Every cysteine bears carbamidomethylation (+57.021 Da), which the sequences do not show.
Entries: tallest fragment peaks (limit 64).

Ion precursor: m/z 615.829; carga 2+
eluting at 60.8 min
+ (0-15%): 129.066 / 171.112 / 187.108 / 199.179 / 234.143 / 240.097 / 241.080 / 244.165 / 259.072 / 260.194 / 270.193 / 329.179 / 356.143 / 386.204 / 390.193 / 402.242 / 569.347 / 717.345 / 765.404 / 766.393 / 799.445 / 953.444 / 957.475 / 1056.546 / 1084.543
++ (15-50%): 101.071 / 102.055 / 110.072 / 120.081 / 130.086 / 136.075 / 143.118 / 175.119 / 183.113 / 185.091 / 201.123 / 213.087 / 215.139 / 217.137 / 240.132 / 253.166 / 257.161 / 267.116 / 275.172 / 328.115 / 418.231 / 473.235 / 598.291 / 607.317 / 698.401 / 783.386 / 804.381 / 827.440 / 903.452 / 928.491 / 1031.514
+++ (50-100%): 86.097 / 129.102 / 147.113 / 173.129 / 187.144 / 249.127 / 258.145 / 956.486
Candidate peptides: {"IRLWEEEQK": "55%", "IRIWEEEQK": "40%"}
I/L variants: identical fragment masses.
Annotated peaks for the first candidate:
* 86.097 = imm L/I
* 101.071 = imm Q
* 102.055 = imm E
* 129.102 = y1-18
* 130.086 = y1-17
* 147.113 = y1
* 253.166 = b2-17
* 257.161 = y2-18
* 258.145 = y2-17
* 270.193 = b2
* 275.172 = y2
* 386.204 = y3-18
* 607.317 = prec-17^2
* 698.401 = b5
* 799.445 = a6
* 827.440 = b6
* 928.491 = a7
* 956.486 = b7
* 1056.546 = a8
* 1084.543 = b8

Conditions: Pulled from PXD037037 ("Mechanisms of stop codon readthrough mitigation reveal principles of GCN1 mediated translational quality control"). The study's record names Caenorhabditis elegans and Homo sapiens. The enzyme used for digestion was trypsin. Spectra were recorded on Q Exactive HF using HCD fragmentation.